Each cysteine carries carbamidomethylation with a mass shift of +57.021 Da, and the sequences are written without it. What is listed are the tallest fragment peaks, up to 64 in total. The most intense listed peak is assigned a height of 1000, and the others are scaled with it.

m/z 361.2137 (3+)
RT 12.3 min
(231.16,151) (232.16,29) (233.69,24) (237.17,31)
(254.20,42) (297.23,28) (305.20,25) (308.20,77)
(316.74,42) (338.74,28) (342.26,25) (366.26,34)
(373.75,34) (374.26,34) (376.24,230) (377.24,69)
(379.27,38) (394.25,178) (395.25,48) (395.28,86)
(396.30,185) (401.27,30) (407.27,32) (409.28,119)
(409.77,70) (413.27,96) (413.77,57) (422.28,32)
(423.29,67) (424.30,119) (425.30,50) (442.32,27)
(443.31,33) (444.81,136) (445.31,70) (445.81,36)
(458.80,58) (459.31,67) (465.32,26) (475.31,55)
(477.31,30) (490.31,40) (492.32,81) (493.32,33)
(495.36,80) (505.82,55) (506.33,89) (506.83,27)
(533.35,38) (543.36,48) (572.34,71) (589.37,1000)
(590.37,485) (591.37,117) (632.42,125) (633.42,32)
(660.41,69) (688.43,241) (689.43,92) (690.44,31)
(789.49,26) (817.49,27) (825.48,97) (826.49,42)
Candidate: AGKHVPRAVF
How sure: 99%
Mods: none | Elemental formula: C50H80N16O11 | Precursor mass error: +0.0 ppm | Share of listed intensity explained: 43% | Bond coverage: 9 of 9 | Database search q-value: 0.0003 | Observed mass: 1080.619 Da | Specificity: one end was not made by the enzyme | Order not shown by the fragments: none
Marked peaks: y(4) at 492.32, y(5) at 589.37, y(6) at 688.43, y(7) at 825.48, y(7)²⁺ at 413.27, y(8)²⁺ at 477.31, y(9)²⁺ at 505.82, b(4) at 394.25, b(7)²⁺ at 373.75, b(8) at 817.49, b(8)²⁺ at 409.28, b(9)²⁺ at 458.80, b(4)-H2O at 376.24, b(4) M+1 at 395.25, y(6) M+1 at 689.43, y(7) M+1 at 826.49

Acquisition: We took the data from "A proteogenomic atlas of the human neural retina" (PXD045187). The sample was obtained from Homo sapiens. Recorded for this sample: material: neural retina; clinical group: healthy (no visual impairment). The protein sample was treated with chymotrypsin for digestion. Data acquired on timsTOF Pro 2. Fragment tolerance: 0.5 m/z.